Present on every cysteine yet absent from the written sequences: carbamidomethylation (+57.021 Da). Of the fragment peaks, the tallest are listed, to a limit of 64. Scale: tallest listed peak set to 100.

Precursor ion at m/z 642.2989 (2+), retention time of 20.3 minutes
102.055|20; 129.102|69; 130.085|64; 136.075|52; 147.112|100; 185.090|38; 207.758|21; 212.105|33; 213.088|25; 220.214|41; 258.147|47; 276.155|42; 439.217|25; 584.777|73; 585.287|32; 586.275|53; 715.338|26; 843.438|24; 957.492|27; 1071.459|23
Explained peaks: 147.112 [y1], 584.777 [y9++], 129.102 [y1-H2O], 130.085 [y1-NH3], 136.075 [imm. Y], 258.147 [y2-H2O], 276.155 [y2], 185.090 [a2], 212.105 [int(PN)], 715.338 [y5], 213.088 [b2], 439.217 [y3], 843.438 [y6], 102.055 [imm. E]
Hits:
1) DPNNKEFYEK [0.99]
Modified residues: none
Monoisotopic mass: 1282.5830 Da
Mass error: +0.2 ppm
Bond coverage: 7 of 9
From protein: Manganese ABC transporter substrate-binding lipoprotein PsaA (psaA, P0A4G2)
Taxon: Streptococcus pneumoniae

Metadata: Sample origin: Streptococcus pneumoniae TIGR4. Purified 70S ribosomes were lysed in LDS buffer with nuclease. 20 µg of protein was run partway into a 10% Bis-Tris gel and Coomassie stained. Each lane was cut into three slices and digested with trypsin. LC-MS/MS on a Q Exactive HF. Sample details: strain: TIGR4; material: purified 70S ribosome; genotype: wild type; extract: in-gel trypsin digest, three gel slices. For digestion, trypsin was used. The instrument in this experiment was Q Exactive HF.